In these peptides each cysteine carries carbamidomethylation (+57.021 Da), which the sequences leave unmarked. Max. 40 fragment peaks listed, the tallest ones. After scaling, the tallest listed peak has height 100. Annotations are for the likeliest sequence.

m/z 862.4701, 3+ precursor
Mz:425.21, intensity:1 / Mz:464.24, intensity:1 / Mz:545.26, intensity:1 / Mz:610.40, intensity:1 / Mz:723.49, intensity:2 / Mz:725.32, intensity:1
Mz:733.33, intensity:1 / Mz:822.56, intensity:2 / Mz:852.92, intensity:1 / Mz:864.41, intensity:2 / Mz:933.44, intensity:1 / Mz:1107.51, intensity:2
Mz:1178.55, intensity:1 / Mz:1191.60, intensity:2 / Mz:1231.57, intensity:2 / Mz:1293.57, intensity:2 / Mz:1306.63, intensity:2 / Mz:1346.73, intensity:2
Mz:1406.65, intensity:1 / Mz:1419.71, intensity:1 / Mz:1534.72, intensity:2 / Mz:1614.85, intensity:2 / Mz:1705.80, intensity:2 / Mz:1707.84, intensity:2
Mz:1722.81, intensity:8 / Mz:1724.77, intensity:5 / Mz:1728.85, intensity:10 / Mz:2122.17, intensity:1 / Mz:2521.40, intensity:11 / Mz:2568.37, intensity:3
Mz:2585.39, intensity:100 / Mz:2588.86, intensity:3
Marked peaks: 464.24 (y4); 1191.60 (y10); 1306.63 (y11); 1419.71 (y12); 610.40 (b5); 723.49 (b6); 822.56 (b7); 2122.17 (b19); 2585.39 (p)
Assignment: RLNIIIVSEGAIDM(ox)QNKPITSEK - fairly high
Elemental formula: C111H193N31O37S
Calculated mass: 2584.3894 Da
Matched intensity: 62%
Bond coverage: 7 of 22
Protein: ATP-dependent 6-phosphofructokinase, platelet type (Pfkp, Q9WUA3)
Protein's organism: Mus musculus
Measured neutral mass: 2584.388 Da

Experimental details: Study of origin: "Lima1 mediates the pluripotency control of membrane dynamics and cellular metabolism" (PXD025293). Taxonomy: Mus musculus. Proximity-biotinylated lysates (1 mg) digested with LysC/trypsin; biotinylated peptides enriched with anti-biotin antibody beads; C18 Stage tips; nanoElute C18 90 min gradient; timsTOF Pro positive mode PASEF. The sample: treatment: proximity-dependent biotinylation of Lima1 interactors; extract: anti-biotin antibody enrichment of biotinylated peptides. Protease for the digest: trypsin. The experiment used timsTOF Pro as its mass spectrometer. Note that fragments of known charge are reported as if singly charged.